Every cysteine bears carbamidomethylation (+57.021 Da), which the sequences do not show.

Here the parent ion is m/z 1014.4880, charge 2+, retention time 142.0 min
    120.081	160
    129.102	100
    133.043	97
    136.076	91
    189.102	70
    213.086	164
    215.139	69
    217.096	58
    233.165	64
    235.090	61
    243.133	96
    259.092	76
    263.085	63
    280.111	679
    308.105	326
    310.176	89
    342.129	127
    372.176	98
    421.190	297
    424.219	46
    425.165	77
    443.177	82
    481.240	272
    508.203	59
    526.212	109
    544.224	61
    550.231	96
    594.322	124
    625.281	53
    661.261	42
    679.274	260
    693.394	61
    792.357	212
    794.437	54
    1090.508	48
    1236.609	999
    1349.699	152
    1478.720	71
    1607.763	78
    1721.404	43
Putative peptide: CFIEEIPDETTVIGNYK
Assignment confidence: 0.99
Bond coverage: 11 of 16; Species: Brugia malayi
Peak labels:
m/z 120.081: imm F
m/z 129.102: y1-H2O
m/z 133.043: a1
m/z 136.076: imm Y
m/z 213.086: internal PD
m/z 215.139: internal IE-CO
m/z 243.133: internal IE
m/z 259.092: internal EE
m/z 280.111: a2
m/z 308.105: b2
m/z 310.176: y2
m/z 342.129: internal PDE
m/z 372.176: internal IEE
m/z 421.190: b3
m/z 424.219: y3
m/z 443.177: internal PDET
m/z 481.240: y4
m/z 544.224: internal PDETT
m/z 550.231: b4
m/z 594.322: y5
m/z 661.261: b5-H2O
m/z 679.274: b5
m/z 693.394: y6
m/z 792.357: b6
m/z 794.437: y7
m/z 1236.609: y11
m/z 1349.699: y12
m/z 1478.720: y13
m/z 1607.763: y14

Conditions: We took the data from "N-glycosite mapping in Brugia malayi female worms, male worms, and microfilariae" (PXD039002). Biological source: Brugia malayi. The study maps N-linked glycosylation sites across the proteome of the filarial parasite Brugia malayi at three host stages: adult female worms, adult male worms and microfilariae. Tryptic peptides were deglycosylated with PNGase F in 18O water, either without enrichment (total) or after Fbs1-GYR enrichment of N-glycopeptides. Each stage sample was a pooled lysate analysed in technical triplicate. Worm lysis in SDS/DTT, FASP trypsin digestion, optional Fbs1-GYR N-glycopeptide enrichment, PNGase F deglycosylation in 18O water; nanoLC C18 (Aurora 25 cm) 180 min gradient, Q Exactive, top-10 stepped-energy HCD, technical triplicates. Recorded for this sample: material: whole worms; time: adult male; treatment: PNGase F deglycosylation in 18O water; extract: total tryptic peptides (no enrichment). Digestion of the proteins employed trypsin. MS instrument: Q Exactive.